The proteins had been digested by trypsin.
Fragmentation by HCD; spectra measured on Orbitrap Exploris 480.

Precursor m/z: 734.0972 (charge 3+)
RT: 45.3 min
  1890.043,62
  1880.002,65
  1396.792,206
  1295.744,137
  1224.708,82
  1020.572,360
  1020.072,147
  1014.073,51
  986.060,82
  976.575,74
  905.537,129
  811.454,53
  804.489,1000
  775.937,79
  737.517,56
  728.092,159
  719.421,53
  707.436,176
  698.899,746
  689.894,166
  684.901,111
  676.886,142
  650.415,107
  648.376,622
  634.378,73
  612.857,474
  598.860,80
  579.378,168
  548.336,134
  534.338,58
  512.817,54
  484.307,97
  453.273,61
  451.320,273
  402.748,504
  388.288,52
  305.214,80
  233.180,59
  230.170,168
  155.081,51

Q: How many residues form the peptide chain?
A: 13 residues long.

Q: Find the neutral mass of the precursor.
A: The calculation (m/z − 1.00728) × 3 returns 2199.270 Da.

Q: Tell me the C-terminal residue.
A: Lysine, written K.

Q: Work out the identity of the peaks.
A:
155.081	PG internal
305.214	whole tag
402.748	y5++
451.320	y1
453.273	y6++
484.307	b3++
512.817	b4++
548.336	b5++
579.378	y2
612.857	b6++
648.376	b7++
650.415	y3
689.894	b8-H2O++
698.899	b8++
707.436	y4
728.092	prec-H2O+++
737.517	b1
775.937	b10++
804.489	y5
811.454	b11++
905.537	y6
976.575	y7
1224.708	b6
1295.744	b7
1396.792	b8

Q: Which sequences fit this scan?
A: (tmtpro)-K(tmtpro)TEGAEATPGAQK(tmtpro), probability 0.99

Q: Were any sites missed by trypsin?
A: Yes; the enzyme missed 1, after K1.

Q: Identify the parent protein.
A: Gamma-interferon-inducible protein 16 (IFI16, Q16666), residues 116 to 128.